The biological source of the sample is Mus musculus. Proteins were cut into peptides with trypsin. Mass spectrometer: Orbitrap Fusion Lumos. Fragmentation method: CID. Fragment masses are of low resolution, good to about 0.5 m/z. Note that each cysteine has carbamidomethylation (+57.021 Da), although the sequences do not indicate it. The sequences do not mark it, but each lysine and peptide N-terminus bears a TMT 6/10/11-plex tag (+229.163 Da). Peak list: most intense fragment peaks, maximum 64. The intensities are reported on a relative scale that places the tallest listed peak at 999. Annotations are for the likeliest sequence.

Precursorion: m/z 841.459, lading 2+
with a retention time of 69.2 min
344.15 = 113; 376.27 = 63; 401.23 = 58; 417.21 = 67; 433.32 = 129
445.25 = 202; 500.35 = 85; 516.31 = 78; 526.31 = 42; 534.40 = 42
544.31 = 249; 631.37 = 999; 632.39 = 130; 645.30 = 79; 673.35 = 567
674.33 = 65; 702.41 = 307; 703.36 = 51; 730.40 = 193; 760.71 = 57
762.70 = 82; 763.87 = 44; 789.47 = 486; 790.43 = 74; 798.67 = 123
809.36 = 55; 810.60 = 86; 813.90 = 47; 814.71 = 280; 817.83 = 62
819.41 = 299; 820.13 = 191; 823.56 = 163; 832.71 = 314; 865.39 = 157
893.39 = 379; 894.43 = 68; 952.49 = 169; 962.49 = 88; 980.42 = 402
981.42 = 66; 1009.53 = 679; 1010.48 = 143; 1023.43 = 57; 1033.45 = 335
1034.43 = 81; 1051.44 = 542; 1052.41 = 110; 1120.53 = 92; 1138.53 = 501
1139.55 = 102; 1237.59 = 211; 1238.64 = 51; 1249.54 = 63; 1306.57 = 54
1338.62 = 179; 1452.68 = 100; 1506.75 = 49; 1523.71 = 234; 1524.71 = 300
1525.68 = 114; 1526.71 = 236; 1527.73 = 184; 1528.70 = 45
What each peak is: y4 631.37 | y8 1009.53 | b4 673.35 | b8 1051.44 | y9 1138.53 | y6 789.47 | b7 980.42 | b6 893.39 | b8-H2O 1033.45 | parent-H2O^2 832.71 | y5 702.41 | b3 544.31 | y10 1237.59 | b2 445.25 | b5 730.40 | y11 1338.62 | y7 952.49 | a6 865.39 | y8 M+1 1010.48 | y4 M+1 632.39 | y2 433.32 | b1 344.15 | b8 M+1 1052.41 | y9 M+1 1139.55 | y9-H2O or a9 1120.53 | b7-H2O 962.49 | a4 645.30 | y6 M+1 790.43 | b6 M+1 894.43 | a2 417.21 | b7 M+1 981.42 | b4 M+1 674.33 | b10 1249.54 | y1 376.27 | a8 1023.43 | b11 1306.57 | y10 M+1 1238.64 | y5 M+1 703.36 | b3-H2O 526.31 | y3 534.40
Match: NTVEGYSAPTGK
Certainty: 99%
Share of listed intensity explained: 74%
Backbone bonds with an ion: 11 of 11
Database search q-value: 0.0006
Protein: 5,6-dihydroxyindole-2-carboxylic acid oxidase (Tyrp1, P07147)
Location: 357-368
Taxon: Mus musculus
Observed mass: 1680.903 Da
Residues whose order the peaks leave open: none